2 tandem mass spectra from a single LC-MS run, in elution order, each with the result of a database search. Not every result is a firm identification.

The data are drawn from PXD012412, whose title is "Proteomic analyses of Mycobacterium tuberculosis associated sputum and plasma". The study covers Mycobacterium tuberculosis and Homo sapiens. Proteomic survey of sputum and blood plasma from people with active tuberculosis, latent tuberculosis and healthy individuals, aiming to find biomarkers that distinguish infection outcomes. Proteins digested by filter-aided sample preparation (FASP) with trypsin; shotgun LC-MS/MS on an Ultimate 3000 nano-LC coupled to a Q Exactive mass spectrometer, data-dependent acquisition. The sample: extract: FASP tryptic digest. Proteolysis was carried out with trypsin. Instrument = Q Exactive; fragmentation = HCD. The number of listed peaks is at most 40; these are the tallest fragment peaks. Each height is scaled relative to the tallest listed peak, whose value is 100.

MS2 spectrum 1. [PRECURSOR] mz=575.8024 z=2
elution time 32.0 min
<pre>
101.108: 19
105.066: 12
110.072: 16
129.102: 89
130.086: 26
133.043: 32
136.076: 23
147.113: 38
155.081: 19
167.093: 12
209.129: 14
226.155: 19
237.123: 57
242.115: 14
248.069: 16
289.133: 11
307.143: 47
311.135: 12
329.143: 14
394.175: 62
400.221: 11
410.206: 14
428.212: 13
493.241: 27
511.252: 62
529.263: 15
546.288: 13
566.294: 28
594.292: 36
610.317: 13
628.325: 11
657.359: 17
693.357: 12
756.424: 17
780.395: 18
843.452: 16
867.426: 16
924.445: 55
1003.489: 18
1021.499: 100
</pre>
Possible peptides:
* KPGAGNSYLDK as its M+1 isotope	70%
Peaks accounted for: 101.108 is a1+, 129.102 is y1-H2O+, 130.086 is y1-NH3+, 136.076 is Y immonium, 147.113 is y1+, 155.081 is PG internal, 209.129 is b2-NH3+, 226.155 is b2+, 493.241 is b10-H2O++, 511.252 is y10++, 566.294 is prec-H2O++, 867.426 is y8+, 924.445 is y9+, 1003.489 is b10+, 1021.499 is y10+

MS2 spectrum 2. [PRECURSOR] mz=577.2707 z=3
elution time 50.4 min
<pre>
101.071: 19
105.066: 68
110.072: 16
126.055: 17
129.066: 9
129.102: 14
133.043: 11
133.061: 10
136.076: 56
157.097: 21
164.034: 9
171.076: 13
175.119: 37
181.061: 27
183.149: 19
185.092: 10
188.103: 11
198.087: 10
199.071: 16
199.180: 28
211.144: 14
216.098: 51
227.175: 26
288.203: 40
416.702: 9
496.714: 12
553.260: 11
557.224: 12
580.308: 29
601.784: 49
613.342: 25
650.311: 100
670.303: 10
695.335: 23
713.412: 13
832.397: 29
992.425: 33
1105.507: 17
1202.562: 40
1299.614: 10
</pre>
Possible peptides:
* SQQSPPLC(+57.02)HDYELR	99%
Calculated monoisotopic mass: 1728.7890 Da; Intensity explained: 71%; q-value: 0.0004; From protein: Mucin-5B (MUC5B, Q9HC84); Protein positions: 1410-1423
Peaks accounted for: 101.071 is Q immonium, 110.072 is H immonium, 133.043 is C(cam) immonium, 136.076 is Y immonium, 157.097 is SP-CO internal, 175.119 is y1+, 183.149 is PL-CO internal, 185.092 is SP internal, 188.103 is a2+, 198.087 is b2-H2O+, 199.071 is b2-NH3+, 211.144 is PL internal, 216.098 is b2+, 288.203 is y2+, 416.702 is y6++, 496.714 is y7++, 553.260 is y8++, 580.308 is y4+, 601.784 is y9++, 650.311 is y10++, 695.335 is y5+, 832.397 is y6+, 992.425 is y7+, 1105.507 is y8+, 1202.562 is y9+, 1299.614 is y10+